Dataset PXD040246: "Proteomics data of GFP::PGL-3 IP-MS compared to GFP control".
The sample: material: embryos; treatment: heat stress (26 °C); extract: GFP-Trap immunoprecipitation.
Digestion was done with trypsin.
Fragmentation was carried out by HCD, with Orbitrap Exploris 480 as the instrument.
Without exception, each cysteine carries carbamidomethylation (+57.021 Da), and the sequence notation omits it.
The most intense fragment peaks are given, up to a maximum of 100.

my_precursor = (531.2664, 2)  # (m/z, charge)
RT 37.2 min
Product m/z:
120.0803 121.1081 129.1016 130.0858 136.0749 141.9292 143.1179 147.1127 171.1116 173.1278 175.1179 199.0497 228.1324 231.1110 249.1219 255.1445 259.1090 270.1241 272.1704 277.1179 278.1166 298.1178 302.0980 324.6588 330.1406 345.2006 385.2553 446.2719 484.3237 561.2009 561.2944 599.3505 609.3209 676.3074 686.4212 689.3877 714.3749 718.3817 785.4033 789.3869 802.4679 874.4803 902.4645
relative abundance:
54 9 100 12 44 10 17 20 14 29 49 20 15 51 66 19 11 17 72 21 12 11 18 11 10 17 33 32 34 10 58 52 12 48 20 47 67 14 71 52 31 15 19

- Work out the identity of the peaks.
  y(1)+ (175.1179), y(2)+ (272.1704), y(3)+ (385.2553), y(4)+ (484.3237), y(5)+ (599.3505), y(6)+ (714.3749), y(7)+ (785.4033), b(2)+ (277.1179), y(2)-NH3+ (255.1445), b(2)-H2O+ (259.1090), b(3)-H2O+ (330.1406), a(2)+ (249.1219), int. ADD (302.0980), immonium F (120.0803)

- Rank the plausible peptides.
  EFADDVLPR, 99%

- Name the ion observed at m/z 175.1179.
  At m/z 175.1179: y(1)+, corresponding to the last residue (R), charge 1+.

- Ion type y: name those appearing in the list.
  y1, y2, y3, y4, y5, y6 and y7.

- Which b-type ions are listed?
  b2.